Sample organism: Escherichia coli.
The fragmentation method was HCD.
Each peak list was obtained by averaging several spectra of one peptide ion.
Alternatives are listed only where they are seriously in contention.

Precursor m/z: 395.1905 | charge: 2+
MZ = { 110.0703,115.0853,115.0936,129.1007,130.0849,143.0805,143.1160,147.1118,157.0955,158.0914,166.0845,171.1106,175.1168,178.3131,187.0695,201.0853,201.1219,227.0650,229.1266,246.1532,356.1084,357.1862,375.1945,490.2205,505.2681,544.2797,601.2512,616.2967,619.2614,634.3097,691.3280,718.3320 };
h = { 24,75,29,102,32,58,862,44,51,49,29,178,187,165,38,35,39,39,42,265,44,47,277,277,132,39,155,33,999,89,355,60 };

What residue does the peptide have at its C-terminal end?
R (arginine).

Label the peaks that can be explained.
[(175.1168, "y1"), (246.1532, "y2"), (375.1945, "y3"), (490.2205, "y4"), (619.2614, "y5"), (718.3320, "y6"), (171.1106, "b2"), (158.0914, "y1-NH3"), (229.1266, "y2-NH3"), (357.1862, "y3-H2O"), (601.2512, "y5-H2O"), (143.1160, "a2"), (201.0853, "EA internal")]

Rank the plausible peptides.
  AVEDEAR (firm, 99%)

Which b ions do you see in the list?
b2.

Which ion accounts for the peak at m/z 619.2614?
m/z 619.2614 = y5; the last 5 residues (EDEAR), charge 1+.

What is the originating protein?
Glycerol-3-phosphate acyltransferase (plsB, P0A7A7), residues 229 to 235.